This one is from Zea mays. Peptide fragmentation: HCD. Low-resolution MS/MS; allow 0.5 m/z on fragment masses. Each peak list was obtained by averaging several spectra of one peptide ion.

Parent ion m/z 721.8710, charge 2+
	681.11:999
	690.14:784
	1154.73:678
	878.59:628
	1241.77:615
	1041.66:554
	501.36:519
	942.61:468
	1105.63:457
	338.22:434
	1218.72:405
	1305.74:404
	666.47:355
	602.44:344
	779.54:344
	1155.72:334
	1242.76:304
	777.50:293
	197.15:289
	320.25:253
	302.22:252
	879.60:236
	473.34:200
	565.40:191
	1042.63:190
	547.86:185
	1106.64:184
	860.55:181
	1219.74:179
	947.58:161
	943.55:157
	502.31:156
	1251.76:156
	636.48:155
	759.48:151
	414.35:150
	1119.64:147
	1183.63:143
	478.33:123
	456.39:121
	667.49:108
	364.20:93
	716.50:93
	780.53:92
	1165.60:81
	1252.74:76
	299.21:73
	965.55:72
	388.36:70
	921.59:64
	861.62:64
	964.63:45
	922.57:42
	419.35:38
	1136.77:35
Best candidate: HSLYYLTSM(+15.99)ALK
Conf.: very strong
Chemical formula: C66H103N15O19S
Theoretical neutral mass: 1441.7275 Da
Share of listed intensity explained: 54%
Residues the ladder does not order: M9-A10, L11-K12
Peak labels: 197.15 [a2], 320.25 [b3-H2O], 338.22 [b3], 473.34 [a4], 478.33 [y4], 501.36 [b4], 502.31 [b4 13C], 565.40 [y5], 636.48 [a5], 666.47 [y6], 667.49 [y6 13C], 759.48 [b6-H2O], 777.50 [b6], 779.54 [y7], 780.53 [y7 13C], 860.55 [b7-H2O], 861.62 [b7-H2O 13C], 878.59 [b7], 879.60 [b7 13C], 942.61 [y8], 943.55 [y8 13C], 947.58 [b8-H2O], 965.55 [b8], 1105.63 [y9], 1106.64 [y9 13C], 1165.60 [b10-H2O], 1183.63 [b10], 1218.72 [y10], 1219.74 [y10 13C], 1305.74 [y11]